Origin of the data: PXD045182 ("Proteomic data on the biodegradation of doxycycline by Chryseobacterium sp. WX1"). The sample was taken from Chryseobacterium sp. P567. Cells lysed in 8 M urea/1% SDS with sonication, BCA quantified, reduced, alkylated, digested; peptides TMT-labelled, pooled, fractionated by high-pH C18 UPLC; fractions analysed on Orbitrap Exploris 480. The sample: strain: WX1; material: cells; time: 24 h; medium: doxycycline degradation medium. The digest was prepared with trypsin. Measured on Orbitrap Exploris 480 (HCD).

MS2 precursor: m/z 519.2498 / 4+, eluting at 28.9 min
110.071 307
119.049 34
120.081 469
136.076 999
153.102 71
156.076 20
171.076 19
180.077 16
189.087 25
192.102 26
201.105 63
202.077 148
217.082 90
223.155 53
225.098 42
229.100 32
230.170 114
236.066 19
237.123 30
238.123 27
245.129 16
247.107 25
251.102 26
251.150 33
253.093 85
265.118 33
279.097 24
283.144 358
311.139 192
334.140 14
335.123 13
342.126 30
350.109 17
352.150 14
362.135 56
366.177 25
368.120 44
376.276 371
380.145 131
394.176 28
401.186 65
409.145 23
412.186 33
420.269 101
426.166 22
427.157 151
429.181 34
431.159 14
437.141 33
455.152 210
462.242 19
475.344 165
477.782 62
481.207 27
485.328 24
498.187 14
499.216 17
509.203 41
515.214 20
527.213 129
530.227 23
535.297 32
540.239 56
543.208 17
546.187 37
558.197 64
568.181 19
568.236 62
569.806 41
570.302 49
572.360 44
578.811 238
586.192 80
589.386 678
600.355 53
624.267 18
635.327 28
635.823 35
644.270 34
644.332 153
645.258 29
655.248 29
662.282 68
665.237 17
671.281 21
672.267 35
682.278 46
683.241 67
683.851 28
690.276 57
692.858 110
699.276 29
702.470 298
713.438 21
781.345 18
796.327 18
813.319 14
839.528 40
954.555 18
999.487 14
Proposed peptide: FYTDYPMSDDHINVK(+229.16) (0.99)
Modifications: a TMT 6/10/11-plex tag on K15
Molecular formula: C91[13C]4H137N20[15N]O29S
Theoretical neutral mass: 2072.9716 Da
Share of listed intensity explained: 81%
Bond coverage: 13 of 14
Measured neutral mass: 2072.970 Da
Stretches of unproven order: F1-Y2
Fragment annotation: immonium H (110.071); immonium F (120.081); immonium Y (136.076); internal-TD-CO (189.087); internal-PM-CO (201.105); internal-TD (217.082); internal-HI-CO (223.155); internal-DH-CO (225.098); internal-PM (229.100); whole tag (230.170); internal-YT-CO (237.123); internal-YT-H2O (247.107); internal-DY-CO (251.102); internal-HI (251.150); internal-DH (253.093); internal-YT (265.118); internal-DY (279.097); a_2 (283.144); b_2 (311.139); internal-YTD-H2O (362.135); internal-DHI (366.177); internal-DDH (368.120); y_1 (376.276); internal-YTD (380.145); b_3-H2O (394.176); b_3 (412.186); y_5++ (420.269); internal-PMSD (431.159); internal-SDDH (455.152); y_10+++ (462.242); y_2 (475.344); y_6++ (477.782); internal-DDHI (481.207); a_4 (499.216); b_4-H2O (509.203); b_4 (527.213); y_7++ (535.297); internal-YTDY (543.208); internal-PMSDD (546.187); y_8-H2O++ (569.806); y_8-NH3++ (570.302); y_3-NH3 (572.360); y_8++ (578.811); y_3 (589.386); y_9-H2O++ (635.327); y_9-NH3++ (635.823); y_9++ (644.332); a_5 (662.282); b_5-H2O (672.267); internal-PMSDDH (683.241); y_10-H2O++ (683.851); b_5 (690.276); y_10++ (692.858); y_4 (702.470); y_5 (839.528); y_6 (954.555)